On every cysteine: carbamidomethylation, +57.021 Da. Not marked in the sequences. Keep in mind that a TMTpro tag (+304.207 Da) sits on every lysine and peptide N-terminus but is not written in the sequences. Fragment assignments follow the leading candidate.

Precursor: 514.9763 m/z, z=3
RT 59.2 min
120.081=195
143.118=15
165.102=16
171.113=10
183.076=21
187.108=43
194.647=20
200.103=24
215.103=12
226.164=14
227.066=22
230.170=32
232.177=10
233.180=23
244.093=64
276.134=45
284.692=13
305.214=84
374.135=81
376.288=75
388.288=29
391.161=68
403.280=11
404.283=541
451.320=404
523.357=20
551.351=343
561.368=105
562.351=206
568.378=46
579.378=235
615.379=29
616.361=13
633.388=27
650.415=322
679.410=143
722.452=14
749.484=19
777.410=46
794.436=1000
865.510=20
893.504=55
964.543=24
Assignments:
451.320 → y1
226.164 → y1^2
579.378 → y2
650.415 → y3
749.484 → y4
404.283 → b1
551.351 → b2
679.410 → b3
794.436 → b4
893.504 → b5
964.543 → b6
561.368 → y2-H2O
562.351 → y2-NH3
633.388 → y3-NH3
777.410 → b4-NH3
376.288 → a1
523.357 → a2
865.510 → a5
143.118 → int(VA-CO)
171.113 → int(VA)
187.108 → int(DV-CO)
200.103 → int(AQ)
215.103 → int(DV)
244.093 → int(QD)
276.134 → int(FQ)
391.161 → int(FQD)
120.081 → imm F
305.214 → cleaved tag
Best hit: VFQDVAQK (near certain)
Mods: only the fixed ones | Molecular formula: C58[13C]14H117N13[15N]4O19 | Monoisotopic mass: 1541.9063 Da | Precursor mass error: +0.5 ppm | Explained intensity: 92% | Backbone bonds with an ion: 7 of 7 | Neutral mass: 1541.907 Da | Residues whose order the peaks leave open: none

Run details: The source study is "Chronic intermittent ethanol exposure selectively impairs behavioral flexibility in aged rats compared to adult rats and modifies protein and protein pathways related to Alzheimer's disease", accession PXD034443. The sample under study is from Rattus norvegicus. Experimental condition: material: hippocampus; time: aged (70 weeks old at start); tmt mix: ethanol gavage and water gavage rats; fraction: 9. Peptides were generated by digestion with trypsin. Data were collected on Q Exactive HF.